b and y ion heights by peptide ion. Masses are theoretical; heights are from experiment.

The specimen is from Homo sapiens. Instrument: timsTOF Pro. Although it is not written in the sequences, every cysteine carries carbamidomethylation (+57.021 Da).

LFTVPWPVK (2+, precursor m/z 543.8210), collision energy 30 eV
[246.181]=516 y2|[343.234]=901 y3|[529.313]=975 y4|[626.366]=778 y5|[725.434]=606 y6|
[826.482]=999 y7|[973.551]=483 y8

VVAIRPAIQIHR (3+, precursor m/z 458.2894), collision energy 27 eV
[425.262]=246 y3|[553.320]=424 y4|[587.862]=999 y10^2|[637.396]=547 y11^2|[666.405]=474 y5|
[834.494]=458 y7

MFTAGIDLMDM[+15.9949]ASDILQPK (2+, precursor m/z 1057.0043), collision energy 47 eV
[244.166]=999 y2|[372.224]=81 y3|[621.307]=690 b6|[713.419]=552 y6|[1133.551]=203 y10|
[1264.591]=447 y11|[1492.702]=707 y13

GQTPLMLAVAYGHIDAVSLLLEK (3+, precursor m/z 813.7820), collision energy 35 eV
[287.135]=657 b3|[389.239]=400 y3|[497.272]=641 b5|[502.324]=510 y4|[619.361]=652 y11^2|
[764.922]=641 y14^2|[801.508]=799 y7|[812.433]=373 b8|[814.456]=736 y15^2|[849.975]=484 y16^2|
[906.517]=999 y17^2|[911.502]=363 b9|[972.037]=526 y18^2|[982.539]=442 b10|[987.572]=289 y9|
[1028.579]=641 y19^2|[1077.106]=983 y20^2|[1127.629]=479 y21^2

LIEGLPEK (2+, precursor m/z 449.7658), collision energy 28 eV
[276.155]=419 y2|[356.218]=441 b3|[373.208]=834 y3|[486.292]=571 y4|[543.314]=794 y5|
[672.356]=999 y6|[785.440]=562 y7

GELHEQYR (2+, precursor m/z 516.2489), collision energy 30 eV
[338.182]=715 y2|[466.241]=315 y3|[566.257]=745 b5|[595.283]=999 y4|[694.315]=453 b6|
[732.342]=154 y5|[845.426]=899 y6

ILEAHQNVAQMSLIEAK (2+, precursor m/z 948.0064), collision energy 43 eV
[347.193]=655 y3|[460.277]=598 y4|[564.314]=672 b5|[660.393]=663 y6|[692.373]=778 b6|
[791.433]=377 y7|[905.484]=737 b8|[919.492]=360 y8|[976.521]=467 b9|[990.529]=385 y9|
[1104.580]=999 b10|[1203.640]=393 y11

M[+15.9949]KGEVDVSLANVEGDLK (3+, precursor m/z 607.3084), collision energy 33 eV
[260.197]=700 y2|[432.245]=411 y4|[488.244]=610 b9^2|[561.270]=316 b5|[561.288]=329 y5|
[630.328]=428 y12^2|[660.356]=255 y6|[676.297]=999 b6|[723.351]=411 b14^2|[744.383]=212 y14^2|
[774.399]=246 y7|[775.365]=407 b7|[845.436]=623 y8|[862.398]=337 b8|[958.520]=407 y9|
[975.482]=39 b9|[1045.552]=320 y10|[1046.519]=134 b10

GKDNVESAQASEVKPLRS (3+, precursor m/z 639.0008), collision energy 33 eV
[415.194]=393 b4|[465.220]=689 b9^2|[472.288]=803 y4|[493.785]=619 y9^2|[500.738]=39 b10^2|
[514.262]=249 b5|[544.254]=441 b11^2|[600.383]=449 y5|[636.849]=528 y12^2|[643.305]=275 b6|
[699.451]=314 y6|[701.370]=445 y13^2|[730.337]=218 b7|[750.904]=388 y14^2|[801.374]=170 b8|
[807.926]=497 y15^2|[828.494]=292 y7|[865.439]=999 y16^2|[915.526]=196 y8|[929.432]=157 b9|
[986.563]=240 y9|[1000.469]=205 b10|[1087.501]=236 b11|[1114.621]=279 y10|[1401.733]=153 y13

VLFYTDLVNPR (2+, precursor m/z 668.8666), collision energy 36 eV
[213.160]=324 b2|[272.172]=306 y2|[360.228]=341 b3|[386.215]=466 y3|[485.283]=254 y4|
[523.292]=247 b4|[598.367]=212 y5|[713.394]=491 y6|[739.366]=317 b6|[814.442]=999 y7|
[977.505]=386 y8|[1124.573]=244 y9

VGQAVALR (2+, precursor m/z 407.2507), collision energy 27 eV
[285.156]=229 b3|[356.193]=403 b4|[359.240]=736 y3|[458.309]=568 y4|[529.346]=999 y5|
[657.404]=578 y6|[714.426]=980 y7